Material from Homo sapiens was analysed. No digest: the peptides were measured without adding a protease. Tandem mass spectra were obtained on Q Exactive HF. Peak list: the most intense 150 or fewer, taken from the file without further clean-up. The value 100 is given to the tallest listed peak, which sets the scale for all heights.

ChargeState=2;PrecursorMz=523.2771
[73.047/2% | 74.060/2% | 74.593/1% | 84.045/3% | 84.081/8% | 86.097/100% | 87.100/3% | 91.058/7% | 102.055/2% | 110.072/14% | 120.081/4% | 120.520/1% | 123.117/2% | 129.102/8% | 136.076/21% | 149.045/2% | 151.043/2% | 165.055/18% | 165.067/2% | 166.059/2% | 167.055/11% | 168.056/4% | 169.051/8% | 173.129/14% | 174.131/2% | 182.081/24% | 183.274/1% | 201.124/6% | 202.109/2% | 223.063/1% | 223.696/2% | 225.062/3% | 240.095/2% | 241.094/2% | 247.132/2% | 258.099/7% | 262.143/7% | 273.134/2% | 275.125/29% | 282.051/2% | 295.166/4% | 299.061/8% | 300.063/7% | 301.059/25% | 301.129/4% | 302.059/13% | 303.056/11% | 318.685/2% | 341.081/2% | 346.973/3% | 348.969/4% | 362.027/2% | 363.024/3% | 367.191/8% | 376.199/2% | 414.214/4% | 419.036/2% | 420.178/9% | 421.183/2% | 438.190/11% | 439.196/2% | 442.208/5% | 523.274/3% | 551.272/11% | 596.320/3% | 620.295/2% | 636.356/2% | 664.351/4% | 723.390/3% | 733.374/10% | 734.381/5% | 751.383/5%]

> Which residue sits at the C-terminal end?
Y = tyrosine.

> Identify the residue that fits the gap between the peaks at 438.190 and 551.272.
The distance between the peaks is 113.082, which fits the residue mass of leucine or isoleucine (L/I), 113.084.

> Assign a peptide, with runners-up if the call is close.
HHYLISIY (confidence 0.99)

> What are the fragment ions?
86.097 -> L/I immonium, 87.100 -> L/I immonium isotope, 110.072 -> H immonium, 136.076 -> Y immonium, 173.129 -> IS-CO internal, 174.131 -> IS-CO internal isotope, 182.081 -> y1, 201.124 -> IS internal, 247.132 -> a2, 273.134 -> HY-CO internal, 275.125 -> b2, 295.166 -> y2, 301.129 -> HY internal, 367.191 -> b6-H2O++, 376.199 -> b6++, 414.214 -> HYL internal, 420.178 -> b3-H2O, 421.183 -> b3-H2O isotope, 438.190 -> b3, 439.196 -> b3 isotope, 523.274 -> parent++, 551.272 -> b4, 664.351 -> b5, 723.390 -> a6, 733.374 -> b6-H2O, 734.381 -> b6-H2O isotope, 751.383 -> b6

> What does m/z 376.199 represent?
You are looking at b6++ at m/z 376.199, which corresponds to the first 6 residues (HHYLIS), charge 2+.

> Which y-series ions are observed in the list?
y1 and y2.